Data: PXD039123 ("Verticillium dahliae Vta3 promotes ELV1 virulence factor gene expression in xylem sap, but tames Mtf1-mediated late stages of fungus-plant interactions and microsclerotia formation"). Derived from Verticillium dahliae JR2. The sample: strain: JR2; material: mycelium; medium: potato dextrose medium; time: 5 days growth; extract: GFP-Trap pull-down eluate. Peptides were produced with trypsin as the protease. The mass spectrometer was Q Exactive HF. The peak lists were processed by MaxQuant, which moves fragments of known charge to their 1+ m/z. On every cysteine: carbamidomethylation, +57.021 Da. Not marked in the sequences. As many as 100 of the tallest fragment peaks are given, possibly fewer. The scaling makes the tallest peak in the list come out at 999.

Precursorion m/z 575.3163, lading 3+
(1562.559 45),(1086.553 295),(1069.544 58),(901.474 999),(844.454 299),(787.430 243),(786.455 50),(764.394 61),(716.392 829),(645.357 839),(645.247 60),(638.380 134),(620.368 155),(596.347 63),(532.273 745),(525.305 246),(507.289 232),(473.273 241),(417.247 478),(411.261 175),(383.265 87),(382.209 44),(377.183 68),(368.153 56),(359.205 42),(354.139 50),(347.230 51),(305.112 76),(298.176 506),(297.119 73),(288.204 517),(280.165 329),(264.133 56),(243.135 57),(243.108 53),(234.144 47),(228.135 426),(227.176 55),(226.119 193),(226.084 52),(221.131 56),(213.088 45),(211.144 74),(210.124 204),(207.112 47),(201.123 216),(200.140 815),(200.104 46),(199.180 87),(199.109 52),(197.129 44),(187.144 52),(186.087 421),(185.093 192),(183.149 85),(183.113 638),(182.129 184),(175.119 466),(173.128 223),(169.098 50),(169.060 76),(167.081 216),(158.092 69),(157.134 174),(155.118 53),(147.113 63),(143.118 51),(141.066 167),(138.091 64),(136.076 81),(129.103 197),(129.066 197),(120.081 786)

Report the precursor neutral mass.
1722.927 Da [(m/z − 1.00728) × 3].

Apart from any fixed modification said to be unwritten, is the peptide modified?
No, there is none to report.

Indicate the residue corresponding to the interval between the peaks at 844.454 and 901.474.
Here the gap is 57.020, a match for glycine (G) with its residue mass of 57.021.

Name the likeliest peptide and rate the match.
1. QVPSLIGQGGAALDELR, very high, 99%

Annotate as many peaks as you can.
175.119 (y1), 288.204 (y2), 417.247 (y3), 532.273 (y4), 645.357 (y5), 716.392 (y6), 787.430 (y7), 844.454 (y8), 901.474 (y9), 1086.553 (y11), 228.135 (b2), 525.305 (b5), 158.092 (y1-NH3), 210.124 (b2-H2O), 507.289 (b5-H2O), 200.140 (a2), 129.066 (GA internal), 167.081 (PS-H2O internal), 173.128 (SL-CO internal), 183.113 (SL-H2O internal), 185.093 (PS internal), 186.087 (GQ internal), 197.129 (VP internal), 199.180 (LI-CO internal), 200.104 (GAA internal), 201.123 (SL internal), 227.176 (LI internal), 243.108 (GQG internal), 243.135 (EL internal), 280.165 (PSL-H2O internal), 298.176 (PSL internal), 411.261 (PSLI internal)

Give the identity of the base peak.
m/z: 901.474 | Ion: y9 | Description: the last 9 residues (GGAALDELR), charge 1+

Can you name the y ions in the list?
y1, y2, y3, y4, y5, y6, y7, y8, y9 and y11.

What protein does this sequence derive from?
K Homology domain-containing protein (VDGE_05524, A0A444RT57), residues 867 to 883; the same sequence is also encoded elsewhere (other genes: 1).

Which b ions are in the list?
b2 and b5.